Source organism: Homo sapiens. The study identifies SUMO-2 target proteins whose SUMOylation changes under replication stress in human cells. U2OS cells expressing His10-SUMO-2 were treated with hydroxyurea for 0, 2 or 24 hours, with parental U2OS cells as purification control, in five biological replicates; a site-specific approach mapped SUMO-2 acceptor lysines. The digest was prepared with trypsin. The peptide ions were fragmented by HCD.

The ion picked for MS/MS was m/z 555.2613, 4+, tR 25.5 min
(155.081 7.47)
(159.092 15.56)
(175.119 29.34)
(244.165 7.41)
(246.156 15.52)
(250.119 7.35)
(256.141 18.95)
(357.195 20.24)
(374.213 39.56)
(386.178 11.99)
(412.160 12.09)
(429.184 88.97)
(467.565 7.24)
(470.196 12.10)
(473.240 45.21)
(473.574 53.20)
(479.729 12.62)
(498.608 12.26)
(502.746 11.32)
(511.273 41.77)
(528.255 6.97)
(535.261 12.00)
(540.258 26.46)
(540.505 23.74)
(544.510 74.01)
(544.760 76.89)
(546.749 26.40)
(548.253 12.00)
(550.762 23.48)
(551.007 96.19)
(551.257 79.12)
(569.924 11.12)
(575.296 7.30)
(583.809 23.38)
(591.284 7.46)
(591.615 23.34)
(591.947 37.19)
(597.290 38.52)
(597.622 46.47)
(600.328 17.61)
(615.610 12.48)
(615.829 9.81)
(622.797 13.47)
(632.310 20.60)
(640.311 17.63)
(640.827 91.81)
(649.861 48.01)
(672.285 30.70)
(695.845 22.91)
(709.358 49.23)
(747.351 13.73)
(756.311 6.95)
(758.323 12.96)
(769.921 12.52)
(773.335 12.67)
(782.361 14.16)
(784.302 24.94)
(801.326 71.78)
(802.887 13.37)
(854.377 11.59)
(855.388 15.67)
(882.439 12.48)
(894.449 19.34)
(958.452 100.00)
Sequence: (carb)-GGRDWGEHNQRLEEHQAR
P(correct): 99%
Alternative assignments: -
Modifications: carbamylation on the N-terminus
Calculated monoisotopic mass: 2217.0172 Da
Mass error: -0.5 ppm
Intensity explained: 59%
Bond coverage: 12 of 17
Protein: Scaffold attachment factor B2 (SAFB2, Q14151)
Precursor neutral mass: 2217.016 Da
Order taken from the database: G1-D4, Q10-R11, L12-E13
Identified fragments: immonium W (159.092), y1 (175.119), y2 (246.156), y4++ (256.141), y3 (374.213), b4-NH3 (412.160), b4 (429.184), y11+++ (473.240), y11+++ 13C (473.574), y4 (511.273), y13+++ (535.261), prec-H2O++++ (550.762), prec-NH3++++ (551.007), prec-NH3++++ 13C (551.257), b14+++ (569.924), y9-NH3++ (575.296), y9++ (583.809), y14+++ (597.290), y14+++ 13C (597.622), b15+++ (615.610), y10-NH3++ (632.310), y5 (640.311), y10++ (640.827), b6 (672.285), y11++ (709.358), a7 (773.335), b7-NH3 (784.302), b7 (801.326), b14++ (854.377), y7 (882.439)